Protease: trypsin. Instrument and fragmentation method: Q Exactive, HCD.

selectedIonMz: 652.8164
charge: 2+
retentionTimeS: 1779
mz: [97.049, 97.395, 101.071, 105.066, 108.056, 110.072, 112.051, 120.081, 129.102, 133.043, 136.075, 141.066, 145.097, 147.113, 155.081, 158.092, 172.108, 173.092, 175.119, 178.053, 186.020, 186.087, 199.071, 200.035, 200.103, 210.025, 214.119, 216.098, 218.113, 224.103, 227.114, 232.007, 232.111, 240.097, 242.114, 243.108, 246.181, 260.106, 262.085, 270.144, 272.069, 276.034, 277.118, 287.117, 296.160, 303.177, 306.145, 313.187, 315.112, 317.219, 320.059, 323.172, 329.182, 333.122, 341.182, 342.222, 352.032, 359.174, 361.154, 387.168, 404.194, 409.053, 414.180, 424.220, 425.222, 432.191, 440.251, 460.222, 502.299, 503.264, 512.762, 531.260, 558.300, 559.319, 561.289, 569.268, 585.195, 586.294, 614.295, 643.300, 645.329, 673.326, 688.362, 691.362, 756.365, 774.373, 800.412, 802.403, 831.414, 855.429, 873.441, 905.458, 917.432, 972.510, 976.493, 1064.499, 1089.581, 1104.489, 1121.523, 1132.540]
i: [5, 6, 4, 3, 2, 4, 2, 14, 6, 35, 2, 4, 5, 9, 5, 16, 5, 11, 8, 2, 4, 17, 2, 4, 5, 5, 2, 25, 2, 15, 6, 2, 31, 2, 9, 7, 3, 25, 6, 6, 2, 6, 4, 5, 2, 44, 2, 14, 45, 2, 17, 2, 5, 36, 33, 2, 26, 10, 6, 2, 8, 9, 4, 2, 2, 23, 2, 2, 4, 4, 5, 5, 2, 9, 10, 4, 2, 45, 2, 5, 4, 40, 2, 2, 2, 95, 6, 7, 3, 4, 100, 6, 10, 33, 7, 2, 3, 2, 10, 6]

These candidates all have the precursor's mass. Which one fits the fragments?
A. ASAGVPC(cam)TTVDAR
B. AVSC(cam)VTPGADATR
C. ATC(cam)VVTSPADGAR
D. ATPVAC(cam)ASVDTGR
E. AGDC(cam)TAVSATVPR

The answer is C, ATC(cam)VVTSPADGAR. The matched b and y ions number 3 for A, 1 for B, 12 for C, 5 for D and 1 for E.

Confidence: 99%
Interpreted peaks: y1 (175.12), y3 (303.18), y6 (586.29), y7 (673.33), y8 (774.37), y9 (873.44), y10 (972.51), y11 (1132.54), b2 (173.09), b3 (333.12), b4 (432.19), b5 (531.26), y1-NH3 (158.09), y6-NH3 (569.27), y8-H2O (756.37), y9-H2O (855.43), b2-H2O (155.08), b3-H2O (315.11), b4-H2O (414.18), b6-H2O (614.30), a2 (145.10), a4 (404.19), a5 (503.26), int C(cam)V-CO (232.11), int C(cam)V (260.11), int TC(cam) (262.09), int C(cam)VV (359.17), int TC(cam)V (361.15), int TC(cam)VV (460.22), immonium C(cam) (133.04)